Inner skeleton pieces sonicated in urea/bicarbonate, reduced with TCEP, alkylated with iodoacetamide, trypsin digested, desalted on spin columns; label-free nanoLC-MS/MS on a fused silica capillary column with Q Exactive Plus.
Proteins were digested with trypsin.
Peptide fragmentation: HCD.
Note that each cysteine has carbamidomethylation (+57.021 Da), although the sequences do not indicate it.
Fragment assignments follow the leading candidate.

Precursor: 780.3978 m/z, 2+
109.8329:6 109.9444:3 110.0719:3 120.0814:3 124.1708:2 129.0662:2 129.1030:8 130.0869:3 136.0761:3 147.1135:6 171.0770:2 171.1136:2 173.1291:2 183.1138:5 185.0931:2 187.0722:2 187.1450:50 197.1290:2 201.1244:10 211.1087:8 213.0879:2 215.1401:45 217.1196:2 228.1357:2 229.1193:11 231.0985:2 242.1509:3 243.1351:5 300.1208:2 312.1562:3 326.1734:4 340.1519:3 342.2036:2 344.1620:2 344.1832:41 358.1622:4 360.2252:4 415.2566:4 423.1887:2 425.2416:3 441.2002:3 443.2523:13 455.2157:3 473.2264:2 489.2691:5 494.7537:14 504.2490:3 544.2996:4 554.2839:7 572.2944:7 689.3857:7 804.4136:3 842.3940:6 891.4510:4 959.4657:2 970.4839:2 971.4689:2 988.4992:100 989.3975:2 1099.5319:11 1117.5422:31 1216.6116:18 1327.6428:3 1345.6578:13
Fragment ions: y(9) (988.50), a(2) (187.15), b(2) (215.14), b(3) (344.18), y(10) (1117.54), y(11) (1216.61), y(9)(2+) (494.75), b(4) (443.25), y(12) (1345.66), y(10)-H2O (1099.53), internal-EV (229.12), internal-SI (201.12), y(1)-H2O (129.10), internal-EV-H2O (211.11), b(5)-H2O (554.28), b(5) (572.29), y(6) (689.39), y(1) (147.11), y(4) (489.27), internal-LE (243.14), internal-SI-H2O (183.11), y(8) (891.45), internal-EVE (358.16), a(4) (415.26), b(3)-H2O (326.17), y(3) (360.23), a(5) (544.30), y(12)-H2O (1327.64), b(4)-H2O (425.24), y(7) (804.41), internal-EVE-H2O (340.15), internal-EVEP (455.22), y(1)-NH3 (130.09), y(9)-H2O (970.48), internal-LEV (342.20), b(2)-H2O (197.13), internal-PS (185.09), internal-SI-CO (173.13), internal-PSD (300.12), y(9)-NH3 (971.47)
Sequence: TLEVEPSDSIENVK
P(correct): 99%
Molecular formula: C66H110N16O27
Precursor mass error: +5.4 ppm
Intensity explained: 88%
Backbone bonds with an ion: 10 of 13
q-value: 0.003
Measured neutral mass: 1558.781 Da
Order not shown by the fragments: T1-L2, S9-I10, N12-V13